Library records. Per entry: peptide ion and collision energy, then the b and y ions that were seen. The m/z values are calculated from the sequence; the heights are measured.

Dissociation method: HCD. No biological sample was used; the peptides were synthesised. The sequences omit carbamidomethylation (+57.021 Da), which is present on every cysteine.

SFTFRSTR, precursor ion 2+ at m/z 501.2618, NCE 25
175.1190	100	y1
235.1077	71	b2
276.1666	11	y2
333.6877	12	y5++
336.1554	24	b3
363.1987	28	y3
384.2116	21	y6++
457.7458	14	y7++
639.3250	14	b5
767.4158	16	y6
827.4046	61	b7

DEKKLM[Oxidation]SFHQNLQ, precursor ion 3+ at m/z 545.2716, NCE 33
147.0764	100	y1
245.0768	6	b2
260.1605	14	y2
373.1718	2	b3
374.2034	1	y3
501.2667	5	b4
502.2620	3	y4
566.7764	21	b9++
567.2740	11	y9++
614.3508	2	b5
630.8057	16	b10++
631.3215	10	y10++
639.3209	2	y5
687.8271	32	b11++
695.3690	4	y11++
744.3692	10	b12++
995.4866	1	b8
1132.5455	1	b9

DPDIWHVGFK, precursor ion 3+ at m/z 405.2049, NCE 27
147.1128	62	y1
213.0870	46	b2
294.1686	19	y5++
328.1139	25	b3
351.2027	79	y3
387.2083	66	y6++
441.1980	9	b4
443.7503	32	y7++
450.2711	73	y4
501.2638	73	y8++
549.7902	24	y9++
587.3300	75	y5
773.4093	100	y6
1001.5203	10	y8

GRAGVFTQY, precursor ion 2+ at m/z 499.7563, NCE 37
182.0812	69	y1
214.1299	10	b2
221.1321	8	b5++
285.1670	4	b3
294.6663	1	b6++
310.1397	4	y2
342.1884	14	b4
345.1901	8	b7++
441.2568	90	b5
588.3253	100	b6
689.3729	34	b7
817.4315	26	b8

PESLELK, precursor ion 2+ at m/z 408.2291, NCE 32
147.1128	38	y1
227.1026	2	b2
260.1969	46	y2
389.2395	13	y3
427.2187	13	b4
556.2613	14	b5
669.3454	1	b6
718.3981	100	y6

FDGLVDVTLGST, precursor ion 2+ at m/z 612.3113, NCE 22
120.0655	89	y1
207.0975	100	y2
263.1026	31	b2
320.1241	18	b3
377.2031	27	y4
433.2082	51	b4
478.2508	66	y5
532.2766	48	b5
577.3192	18	y6
647.3035	42	b6
692.3461	37	y7
746.3719	51	b7
791.4146	25	y8
847.4196	29	b8
961.5201	57	y10
1017.5251	33	b10
1104.5571	34	b11

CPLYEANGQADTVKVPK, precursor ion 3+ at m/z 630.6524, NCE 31
147.1128	31	y1
244.1656	100	y2
258.0907	7	b2
336.2262	5	y6++
343.2340	13	y3
371.1747	61	b3
429.2582	6	y8++
521.7982	18	y10++
534.2381	8	b4
614.3383	57	y12++
663.2807	39	b5
671.4450	15	y6
678.8595	17	y13++
734.3178	28	b6
760.3912	35	y14++
786.4720	20	y7
816.9332	6	y15++
823.8958	7	b15++
848.3607	7	b7
857.5091	33	y8
905.3822	8	b8

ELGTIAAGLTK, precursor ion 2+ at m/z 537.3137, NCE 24
147.1128	29	y1
243.1339	27	b2
248.1605	40	y2
300.1554	3	b3
337.2158	3	y7++
361.2445	2	y3
387.7396	3	y8++
401.2031	6	b4
416.2504	7	y9++
418.2660	17	y4
472.7924	3	y10++
489.3031	26	y5
514.2871	4	b5
560.3402	100	y6
673.4243	37	y7
774.4720	5	y8
831.4935	41	y9